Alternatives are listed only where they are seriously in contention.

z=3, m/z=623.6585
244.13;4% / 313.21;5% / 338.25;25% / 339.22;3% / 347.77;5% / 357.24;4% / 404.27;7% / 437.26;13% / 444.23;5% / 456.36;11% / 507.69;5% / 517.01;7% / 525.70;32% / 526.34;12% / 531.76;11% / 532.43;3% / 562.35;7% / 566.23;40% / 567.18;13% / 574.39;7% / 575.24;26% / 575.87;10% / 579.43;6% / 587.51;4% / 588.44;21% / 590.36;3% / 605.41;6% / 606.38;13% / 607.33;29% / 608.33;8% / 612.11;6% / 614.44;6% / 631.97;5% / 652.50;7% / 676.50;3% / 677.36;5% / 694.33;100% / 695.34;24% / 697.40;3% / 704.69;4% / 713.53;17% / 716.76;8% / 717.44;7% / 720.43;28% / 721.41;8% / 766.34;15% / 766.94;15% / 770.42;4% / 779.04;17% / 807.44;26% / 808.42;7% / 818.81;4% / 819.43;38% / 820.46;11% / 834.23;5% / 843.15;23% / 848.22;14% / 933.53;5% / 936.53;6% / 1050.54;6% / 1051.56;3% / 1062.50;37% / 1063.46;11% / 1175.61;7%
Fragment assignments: 338.25 y2+ +YR, 437.26 y3+ +V, 566.23 y4+ +E, 694.33 y5+ +Q, 347.77 y5++, 807.44 y6+ +I, 404.27 y6++, 936.53 y7+ +E, 1050.54 y8+ +N, 525.70 y8++, 575.24 y9++ +V, 631.97 y10++ +L, 713.53 y11++ +Y, 779.04 y12++ +M, 843.15 y13++ +Q, 313.21 b3+ +ALQ, 444.23 b4+ +M, 607.33 b5+ +Y, 720.43 b6+ +L, 819.43 b7+ +V, 933.53 b8+ +N, 1062.50 b9+ +E, 531.76 b9++, 1175.61 b10+ +I, 588.44 b10++, 652.50 b11++ +Q, 766.34 b13++ +EV, 848.22 b14++ +Y, 677.36 y5-NH3+, 590.36 b5-NH3+, 567.18 y4+ iso1, 608.33 b5+ iso1, 695.34 y5+ iso1, 721.41 b6+ iso1, 808.42 y6+ iso1, 820.46 b7+ iso1, 1051.56 y8+ iso1, 1063.46 b9+ iso1
Peptide: ALQMYLVNEIQEVYR (99%)
Calculated mass: 1867.9502 Da
Bonds covered: 13 of 14
Neutral mass: 1867.954 Da
Order not fixed by the main ion series: A1-L2

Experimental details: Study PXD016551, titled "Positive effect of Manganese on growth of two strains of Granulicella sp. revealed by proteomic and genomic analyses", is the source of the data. Sample organism: Granulicella sp. Cells bead-beaten in TE buffer, cytosolic proteins separated by SDS-PAGE, lanes cut into 10 slices, in-gel trypsin digestion; EASY-nLC II 76 min gradient, LTQ Orbitrap Velos, data-dependent top-20 CID, positive mode. Sample conditions: strain: WH15; genome: CP042596; material: cells (cytosolic protein extract); time: day 4 of growth; medium: PSYL5 medium. Protease used: trypsin. Spectra from LTQ Orbitrap Velos, fragmentation method CID. Fragment tolerance: 0.5 m/z.